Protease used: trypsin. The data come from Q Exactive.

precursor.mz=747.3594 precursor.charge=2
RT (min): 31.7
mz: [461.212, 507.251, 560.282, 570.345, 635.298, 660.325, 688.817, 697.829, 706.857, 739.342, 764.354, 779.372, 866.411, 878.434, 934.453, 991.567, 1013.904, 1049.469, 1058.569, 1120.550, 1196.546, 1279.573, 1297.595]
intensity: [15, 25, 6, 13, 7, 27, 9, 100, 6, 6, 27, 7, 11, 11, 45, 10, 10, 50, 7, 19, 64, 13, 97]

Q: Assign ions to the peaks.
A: 507.25 (y5), 635.30 (y6 +Q), 764.35 (y7 +E), 934.45 (y9 +GL), 1049.47 (y10 +D), 1196.55 (y11 +F), 1297.60 (y12 +T), 697.83 (y13²⁺ +P), 560.28 (b5), 1279.57 (y12-H2O), 688.82 (y13-H2O²⁺)

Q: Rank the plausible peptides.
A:
#1 VPTFDGLEQSSDAK 99%

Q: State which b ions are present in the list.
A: b5.